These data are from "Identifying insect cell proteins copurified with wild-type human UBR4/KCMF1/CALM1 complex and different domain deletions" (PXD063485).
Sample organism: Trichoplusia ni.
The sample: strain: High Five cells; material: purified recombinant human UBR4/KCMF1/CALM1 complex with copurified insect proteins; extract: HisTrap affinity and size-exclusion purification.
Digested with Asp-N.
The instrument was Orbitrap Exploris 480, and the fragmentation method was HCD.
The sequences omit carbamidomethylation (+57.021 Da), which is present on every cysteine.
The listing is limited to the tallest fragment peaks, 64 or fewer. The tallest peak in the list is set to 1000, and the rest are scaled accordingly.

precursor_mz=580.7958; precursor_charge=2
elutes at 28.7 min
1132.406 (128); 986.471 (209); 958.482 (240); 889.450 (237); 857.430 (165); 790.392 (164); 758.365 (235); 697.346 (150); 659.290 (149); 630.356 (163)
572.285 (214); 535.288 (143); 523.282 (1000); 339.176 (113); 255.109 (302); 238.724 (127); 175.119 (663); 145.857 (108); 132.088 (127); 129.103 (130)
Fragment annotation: 175.12 y1 +R | 630.36 y5 | 790.39 y6 +C | 889.45 y7 +V | 523.28 y8++ +R | 659.29 b5 | 758.37 b6 +V | 857.43 b7 +V | 986.47 b8 +E | 255.11 b2-NH3 | 958.48 a8 | 572.29 p-NH3++
Proposed sequence: DRVCQVVER, very high
Modifications: only the fixed ones
Mass error: +0.2 ppm
Intensity explained: 78%
Observed mass: 1159.577 Da
Order taken from the database: none